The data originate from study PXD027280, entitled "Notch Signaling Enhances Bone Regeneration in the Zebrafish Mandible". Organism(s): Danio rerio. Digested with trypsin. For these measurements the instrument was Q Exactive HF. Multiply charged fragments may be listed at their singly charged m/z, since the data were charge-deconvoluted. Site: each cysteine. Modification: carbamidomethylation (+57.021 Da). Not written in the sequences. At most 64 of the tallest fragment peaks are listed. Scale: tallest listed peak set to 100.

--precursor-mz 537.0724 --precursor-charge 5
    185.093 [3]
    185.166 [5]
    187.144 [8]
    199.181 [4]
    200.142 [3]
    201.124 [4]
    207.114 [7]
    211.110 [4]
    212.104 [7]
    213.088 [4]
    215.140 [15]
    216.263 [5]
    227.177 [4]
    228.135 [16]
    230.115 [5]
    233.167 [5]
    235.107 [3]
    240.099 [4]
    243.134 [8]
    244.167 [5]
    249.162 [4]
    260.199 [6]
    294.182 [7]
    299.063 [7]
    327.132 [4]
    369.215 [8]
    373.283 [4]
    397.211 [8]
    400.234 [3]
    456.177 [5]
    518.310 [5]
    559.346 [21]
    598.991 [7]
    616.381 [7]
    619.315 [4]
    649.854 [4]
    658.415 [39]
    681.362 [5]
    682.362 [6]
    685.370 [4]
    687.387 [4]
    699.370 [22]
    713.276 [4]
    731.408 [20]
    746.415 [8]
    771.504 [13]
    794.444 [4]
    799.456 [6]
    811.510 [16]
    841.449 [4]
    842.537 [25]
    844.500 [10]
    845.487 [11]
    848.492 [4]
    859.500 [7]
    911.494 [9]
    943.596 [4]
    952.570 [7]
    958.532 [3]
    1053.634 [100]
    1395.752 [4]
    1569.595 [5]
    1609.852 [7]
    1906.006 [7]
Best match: EQPDNEFLVSSHIHLHVPEGATPK (prob. 0.90)
Mods: none
Monoisotopic mass: 2680.3245 Da
Intensity explained: 12%
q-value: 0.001
Taxon: Danio rerio
Precursor neutral mass: 2680.326 Da
Stretches of unproven order: E1-E6, F7-V9, S10-V17, P18-T22, P23-K24
Peak labels: y5-H2O++ (228.135), a2 (230.115), b2-H2O (240.099), y2 (244.167), y7-H2O (681.362), y7 (699.370), b6 (713.276), y15 (1609.852)